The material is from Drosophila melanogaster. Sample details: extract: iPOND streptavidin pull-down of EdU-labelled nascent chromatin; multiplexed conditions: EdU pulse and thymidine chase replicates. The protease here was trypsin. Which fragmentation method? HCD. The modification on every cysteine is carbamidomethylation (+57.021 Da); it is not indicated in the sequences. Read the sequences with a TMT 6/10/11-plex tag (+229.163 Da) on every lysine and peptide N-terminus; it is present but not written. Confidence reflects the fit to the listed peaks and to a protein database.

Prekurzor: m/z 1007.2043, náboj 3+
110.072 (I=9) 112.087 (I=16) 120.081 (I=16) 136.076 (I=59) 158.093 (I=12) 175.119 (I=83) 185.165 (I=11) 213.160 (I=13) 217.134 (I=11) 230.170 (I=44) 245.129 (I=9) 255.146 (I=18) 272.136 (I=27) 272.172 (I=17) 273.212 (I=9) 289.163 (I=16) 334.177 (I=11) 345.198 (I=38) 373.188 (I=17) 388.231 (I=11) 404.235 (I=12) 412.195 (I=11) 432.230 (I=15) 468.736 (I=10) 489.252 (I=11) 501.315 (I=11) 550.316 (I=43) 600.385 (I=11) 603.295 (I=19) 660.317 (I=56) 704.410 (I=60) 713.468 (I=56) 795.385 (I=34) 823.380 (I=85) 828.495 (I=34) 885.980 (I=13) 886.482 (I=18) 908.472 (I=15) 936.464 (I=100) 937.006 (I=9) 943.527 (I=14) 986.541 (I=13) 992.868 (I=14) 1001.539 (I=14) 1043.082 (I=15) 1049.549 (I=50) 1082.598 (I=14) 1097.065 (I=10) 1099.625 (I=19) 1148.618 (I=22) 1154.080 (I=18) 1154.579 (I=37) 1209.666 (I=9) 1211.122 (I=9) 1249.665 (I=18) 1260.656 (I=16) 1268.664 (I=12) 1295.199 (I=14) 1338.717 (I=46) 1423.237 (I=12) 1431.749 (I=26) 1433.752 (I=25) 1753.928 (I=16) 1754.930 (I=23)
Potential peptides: {"DSGNGYLIVTPFQLADRDDIVLVNR": "very strong"}
Modified residues: only the fixed ones | Formula: C131[13C]4H216N35[15N]O42 | Calculated monoisotopic mass: 3018.5977 Da | Precursor mass error: -2.2 ppm | Stretches of unproven order: P11-D16
Annotation:
  175.12 y1 +R
  289.16 y2 +N
  388.23 y3 +V
  501.32 y4 +L
  600.39 y5 +V
  713.47 y6 +I
  828.50 y7 +D
  943.53 y8 +D
  1099.63 y9 +R
  550.32 y9++
  885.98 y15++
  345.20 b1 +D
  432.23 b2 +S
  489.25 b3 +G
  603.30 b4 +N
  660.32 b5 +G
  823.38 b6 +Y
  936.46 b7 +L
  1049.55 b8 +I
  1148.62 b9 +V
  1249.67 b10 +T
  1154.08 b19++
  158.09 y1-NH3
  272.14 y2-NH3
  1082.60 y9-NH3
  1268.66 y11-NH3
  1753.93 y15-NH3
  404.24 a2
  795.39 a6
  908.47 a7
  1001.54 prec-NH3+++
  185.17 internal IV-CO
  213.16 internal IV
  217.13 internal PF-CO
  245.13 internal PF
  334.18 internal GYL
  373.19 internal PFQ
  112.09 imm R-NH3
  120.08 imm F
  136.08 imm Y
  230.17 whole tag
  886.48 y15++ 13C
  1154.58 b19++ 13C
  1754.93 y15-NH3 13C